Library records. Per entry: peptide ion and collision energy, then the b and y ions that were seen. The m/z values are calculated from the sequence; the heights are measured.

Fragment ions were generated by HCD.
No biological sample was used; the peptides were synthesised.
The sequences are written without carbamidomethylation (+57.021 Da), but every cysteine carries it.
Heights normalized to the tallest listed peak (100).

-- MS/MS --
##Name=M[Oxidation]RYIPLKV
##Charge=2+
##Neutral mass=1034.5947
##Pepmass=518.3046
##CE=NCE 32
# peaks
118.0863,1.9 (y_1)
246.1812,38.6 (y_2)
290.6492,3.3 (b_4^2+)
304.1438,2.0 (b_2)
339.1756,11.5 (b_5^2+)
359.2653,1.1 (y_3)
395.7177,0.7 (b_6^2+)
456.3181,8.9 (y_4)
459.7651,1.3 (b_7^2+)
467.2071,4.5 (b_3)
580.2912,77.9 (b_4)
677.3439,2.5 (b_5)
790.4280,100.0 (b_6)
918.5229,2.1 (b_7)

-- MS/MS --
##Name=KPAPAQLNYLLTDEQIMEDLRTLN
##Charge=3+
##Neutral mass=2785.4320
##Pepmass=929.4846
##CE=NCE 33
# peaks
133.0608,16.1 (y_1)
226.1550,9.4 (b_2)
246.1448,3.7 (y_2)
297.1921,22.4 (b_3)
347.1925,3.8 (y_3)
410.7374,9.9 (b_8^2+)
492.2691,37.1 (b_9^2+)
503.2936,34.4 (y_4)
548.8111,20.5 (b_10^2+)
593.3406,14.2 (b_6)
605.3531,15.9 (b_11^2+)
616.3777,74.9 (y_5)
655.8770,9.2 (b_12^2+)
706.4246,18.7 (b_7)
713.3904,20.2 (b_13^2+)
731.4046,28.8 (y_6)
777.9117,13.8 (b_14^2+)
820.4676,35.8 (b_8)
860.4472,54.0 (y_7)
898.4831,5.4 (b_16^2+)
902.4615,4.7 (y_15^2+)
983.5309,70.5 (b_9)
991.4877,100.0 (y_8)
1096.6150,79.9 (b_10)
1104.5718,42.0 (y_9)
1209.6990,42.1 (b_11)
1220.6306,10.6 (b_21^2+)
1232.6304,15.0 (y_10)
1310.7467,10.1 (b_12)
1361.6730,6.8 (y_11)
1425.7737,9.4 (b_13)

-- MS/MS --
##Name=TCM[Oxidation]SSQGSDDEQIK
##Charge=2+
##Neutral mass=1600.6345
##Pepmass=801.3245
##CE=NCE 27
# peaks
147.1128,16.3 (y_1)
260.1969,15.1 (y_2)
262.0856,88.4 (b_2)
409.1210,22.8 (b_3)
670.7853,20.1 (y_12^2+)
750.8007,26.2 (y_13^2+)
891.4054,100.0 (y_8)
1019.4640,35.7 (y_9)
1106.4960,24.4 (y_10)
1193.5281,56.1 (y_11)
1340.5635,70.2 (y_12)

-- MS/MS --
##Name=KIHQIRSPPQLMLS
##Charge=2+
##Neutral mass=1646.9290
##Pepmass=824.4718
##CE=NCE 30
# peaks
110.0706,5.8 (imm H)
219.1339,7.9 (y_2)
350.1744,3.7 (y_3)
379.2452,9.4 (b_3)
480.7905,3.7 (b_8^2+)
507.3038,3.3 (b_4)
591.3171,2.5 (y_5)
593.3462,46.4 (b_10^2+)
620.3879,5.3 (b_5)
649.8882,93.5 (b_11^2+)
688.3698,3.4 (y_6)
703.8823,20.0 (y_12^2+)
715.4084,100.0 (b_12^2+)
760.4243,3.3 (y_13^2+)
771.9505,59.8 (b_13^2+)
776.4890,11.1 (b_6)
785.4226,9.9 (y_7)
863.5210,7.1 (b_7)
872.4546,2.5 (y_8)
1028.5558,9.0 (y_9)
1141.6398,11.7 (y_10)
1185.6851,7.9 (b_10)
1269.6984,12.2 (y_11)
1298.7692,7.4 (b_11)
1406.7573,5.5 (y_12)
1429.8097,3.7 (b_12)

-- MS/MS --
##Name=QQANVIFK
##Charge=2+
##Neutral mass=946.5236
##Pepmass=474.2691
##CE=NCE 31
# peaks
147.1128,53.9 (y_1)
257.1244,7.9 (b_2)
294.1812,100.0 (y_2)
407.2653,39.5 (y_3)
442.2045,1.7 (b_4)
506.3337,21.1 (y_4)
541.2729,5.2 (b_5)
620.3766,24.1 (y_5)
654.3569,2.6 (b_6)
691.4138,67.4 (y_6)
801.4254,2.6 (b_7)
819.4723,5.1 (y_7)

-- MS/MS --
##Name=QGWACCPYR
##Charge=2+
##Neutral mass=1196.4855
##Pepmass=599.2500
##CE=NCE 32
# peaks
175.1190,19.9 (y_1)
186.0873,14.0 (b_2)
298.1365,1.3 (y_4^2+)
338.1823,5.1 (y_2)
372.1666,13.1 (b_3)
378.1518,9.1 (y_5^2+)
413.6704,2.7 (y_6^2+)
435.2350,52.4 (y_3)
443.2037,8.4 (b_4)
506.7100,2.9 (y_7^2+)
535.2208,1.3 (y_8^2+)
595.2657,57.7 (y_4)
603.2344,1.2 (b_5)
755.2963,88.3 (y_5)
826.3334,100.0 (y_6)
1012.4128,40.3 (y_7)
1069.4342,22.0 (y_8)